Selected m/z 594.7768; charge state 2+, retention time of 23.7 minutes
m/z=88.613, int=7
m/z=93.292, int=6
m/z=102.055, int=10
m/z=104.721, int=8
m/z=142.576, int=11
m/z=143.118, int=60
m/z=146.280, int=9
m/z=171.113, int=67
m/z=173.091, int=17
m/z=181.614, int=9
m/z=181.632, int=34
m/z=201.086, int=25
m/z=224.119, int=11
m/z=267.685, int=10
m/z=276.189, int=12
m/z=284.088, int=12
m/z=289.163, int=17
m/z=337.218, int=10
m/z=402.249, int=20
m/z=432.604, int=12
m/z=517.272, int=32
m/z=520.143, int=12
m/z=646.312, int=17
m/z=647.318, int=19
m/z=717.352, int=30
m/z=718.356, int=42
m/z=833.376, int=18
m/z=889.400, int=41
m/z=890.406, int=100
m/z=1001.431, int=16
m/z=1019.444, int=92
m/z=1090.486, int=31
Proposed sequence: VAEGDAEDINR, probability 0.99
Modifications: none; Theoretical neutral mass: 1187.5418 Da; Mass error: -2.4 ppm; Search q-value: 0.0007; Termini: one end was not made by the enzyme; Residues whose order the peaks leave open: V1-A2, G4-D5, N10-R11
What each peak is: {"102.055": "immonium E", "143.118": "a2", "171.113": "b2", "289.163": "y2", "402.249": "y3", "517.272": "y4", "646.312": "y5", "717.352": "y6", "889.400": "y8"}

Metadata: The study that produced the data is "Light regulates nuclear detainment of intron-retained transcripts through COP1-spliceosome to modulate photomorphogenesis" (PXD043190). The material is from Arabidopsis thaliana. Experimental condition: genotype: DCS2 overexpression (YFP tag); treatment: immunoprecipitation bait DCS2 (YFP tag). The enzyme used for digestion was trypsin. Instrument = Orbitrap Fusion; fragmentation = HCD.